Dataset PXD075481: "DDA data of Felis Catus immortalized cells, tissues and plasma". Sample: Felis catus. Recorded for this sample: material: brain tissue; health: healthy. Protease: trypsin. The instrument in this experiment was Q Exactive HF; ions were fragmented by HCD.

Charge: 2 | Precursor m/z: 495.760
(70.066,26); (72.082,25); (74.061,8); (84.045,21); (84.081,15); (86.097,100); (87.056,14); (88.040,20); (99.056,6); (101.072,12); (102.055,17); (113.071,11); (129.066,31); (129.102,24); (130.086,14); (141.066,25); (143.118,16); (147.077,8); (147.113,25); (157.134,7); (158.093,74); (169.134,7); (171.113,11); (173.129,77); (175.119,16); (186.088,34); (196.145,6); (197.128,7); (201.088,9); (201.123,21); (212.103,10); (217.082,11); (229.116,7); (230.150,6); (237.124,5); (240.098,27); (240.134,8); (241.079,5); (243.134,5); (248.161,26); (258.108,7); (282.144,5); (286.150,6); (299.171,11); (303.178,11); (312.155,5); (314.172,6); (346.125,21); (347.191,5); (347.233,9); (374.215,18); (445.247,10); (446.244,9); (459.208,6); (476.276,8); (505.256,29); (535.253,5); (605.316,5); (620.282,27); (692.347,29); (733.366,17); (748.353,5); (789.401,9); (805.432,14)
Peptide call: NALSEEVTK
Reliability: secure, 99%
Modified residues: none; Elemental formula: C41H71N11O17; Matched intensity: 48%; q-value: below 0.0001; Order not shown by the fragments: N1-A2
Marked peaks: 72.082 is imm V, 74.061 is imm T, 84.045 is imm E-H2O, 84.081 is imm K-NH3, 86.097 is imm L/I, 87.056 is a(1), 102.055 is imm E, 129.102 is y(1)-H2O, 130.086 is y(1)-NH3, 147.113 is y(1), 158.093 is a(2), 186.088 is b(2), 230.150 is y(2)-H2O, 248.161 is y(2), 282.144 is b(3)-NH3, 299.171 is b(3), 346.125 is internal SEE, 347.233 is y(3), 459.208 is internal LSEE, 476.276 is y(4), 605.316 is y(5), 692.347 is y(6), 805.432 is y(7)
Likely co-fragmented peptide: EQLDMAGAR [z=2] - 175.119 is y(1), 258.108 is b(2), 303.178 is y(3), 374.215 is y(4), 505.256 is y(5), 620.282 is y(6), 733.366 is y(7)